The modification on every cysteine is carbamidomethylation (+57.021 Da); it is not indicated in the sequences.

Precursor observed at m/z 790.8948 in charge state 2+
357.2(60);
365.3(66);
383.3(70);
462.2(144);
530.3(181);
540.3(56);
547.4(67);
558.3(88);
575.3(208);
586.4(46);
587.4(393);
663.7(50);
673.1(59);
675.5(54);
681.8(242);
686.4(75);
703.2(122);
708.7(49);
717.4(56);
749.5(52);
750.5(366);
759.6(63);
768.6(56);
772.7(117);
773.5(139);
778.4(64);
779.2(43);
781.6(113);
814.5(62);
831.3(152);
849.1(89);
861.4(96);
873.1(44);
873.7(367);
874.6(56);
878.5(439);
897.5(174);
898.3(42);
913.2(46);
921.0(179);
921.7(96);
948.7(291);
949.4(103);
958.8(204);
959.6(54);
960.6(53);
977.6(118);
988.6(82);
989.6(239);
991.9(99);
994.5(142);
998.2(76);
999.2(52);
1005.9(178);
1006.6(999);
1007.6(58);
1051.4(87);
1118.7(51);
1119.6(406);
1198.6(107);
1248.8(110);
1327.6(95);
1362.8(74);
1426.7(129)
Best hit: FANEIQQYGFEVK(+8) [0.99]
Formula: C67[13C]6H105N15[15N]2O22 | Explained intensity: 60% | Bond coverage: 12 of 12 | Protein match: Putative dipeptidase SAV1751 (SAV1751, Q7A2R1) | Protein positions: 364-376 | Taxon: Staphylococcus aureus
Peaks accounted for: 383.3 y3 | 530.3 y4 | 587.4 y5 | 750.5 y6 | 878.5 y7 | 1006.6 y8 | 1119.6 y9 | 1248.8 y10 | 1362.8 y11 | 681.8 y11^2 | 717.4 y12^2 | 462.2 b4 | 575.3 b5 | 831.3 b7 | 994.5 b8 | 1051.4 b9 | 1198.6 b10 | 1327.6 b11 | 1426.7 b12 | 365.3 y3-H2O | 861.4 y7-NH3 | 989.6 y8-NH3 | 558.3 b5-NH3 | 686.4 b6-NH3 | 814.5 b7-NH3 | 977.6 b8-NH3 | 547.4 a5 | 1007.6 y8+i

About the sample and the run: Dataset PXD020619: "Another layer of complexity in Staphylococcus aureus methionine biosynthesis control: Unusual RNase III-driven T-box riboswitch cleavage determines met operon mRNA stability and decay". The sample originates from Staphylococcus aureus subsp. aureus str. Newman. Digestion enzyme: trypsin. The experiment used CID for fragmentation. Fragment m/z values are accurate only to about 0.5.